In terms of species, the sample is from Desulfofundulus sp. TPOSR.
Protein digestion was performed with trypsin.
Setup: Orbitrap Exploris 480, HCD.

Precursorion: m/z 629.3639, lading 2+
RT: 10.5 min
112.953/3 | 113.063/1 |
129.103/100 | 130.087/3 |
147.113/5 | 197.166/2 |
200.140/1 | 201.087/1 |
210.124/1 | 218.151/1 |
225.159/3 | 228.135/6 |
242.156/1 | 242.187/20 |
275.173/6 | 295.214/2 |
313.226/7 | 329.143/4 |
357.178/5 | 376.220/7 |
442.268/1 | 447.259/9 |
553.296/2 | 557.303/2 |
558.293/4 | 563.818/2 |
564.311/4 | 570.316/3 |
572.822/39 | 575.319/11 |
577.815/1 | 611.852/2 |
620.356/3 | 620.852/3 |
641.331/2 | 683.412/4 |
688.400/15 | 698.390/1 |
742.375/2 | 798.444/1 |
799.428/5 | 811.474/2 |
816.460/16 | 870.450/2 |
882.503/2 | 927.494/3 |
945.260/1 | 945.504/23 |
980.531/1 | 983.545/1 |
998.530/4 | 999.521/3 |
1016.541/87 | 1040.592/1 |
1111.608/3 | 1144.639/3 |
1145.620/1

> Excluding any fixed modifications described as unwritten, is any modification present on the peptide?
None to report.

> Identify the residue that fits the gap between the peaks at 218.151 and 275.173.
For a gap of 57.022, the match is glycine (G), with residue mass 57.021.

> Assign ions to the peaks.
[(147.113, "y1 +K"), (218.151, "y2 +A"), (275.173, "y3 +G"), (376.220, "y4 +T"), (447.259, "y5 +A"), (575.319, "y6 +Q"), (688.400, "y7 +I"), (816.460, "y8 +Q"), (945.504, "y9 +E"), (1016.541, "y10 +A"), (1144.639, "y11 +K"), (572.822, "y11^2+"), (242.187, "b2 +LK"), (313.226, "b3 +A"), (442.268, "b4 +E"), (683.412, "b6 +QI"), (811.474, "b7 +Q"), (882.503, "b8 +A"), (983.545, "b9 +T"), (1111.608, "b11 +GA"), (129.103, "y1-H2O"), (130.087, "y1-NH3"), (200.140, "y2-H2O"), (557.303, "y6-H2O"), (558.293, "y6-NH3"), (798.444, "y8-H2O"), (799.428, "y8-NH3"), (927.494, "y9-H2O"), (998.530, "y10-H2O"), (999.521, "y10-NH3"), (563.818, "y11-H2O^2+"), (564.311, "y11-NH3^2+"), (225.159, "b2-NH3"), (295.214, "b3-H2O"), (553.296, "b5-NH3"), (620.356, "parent-H2O^2+"), (620.852, "parent-NH3^2+"), (201.087, "int(AE)")]

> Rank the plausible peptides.
LKAEQIQATGAK 99%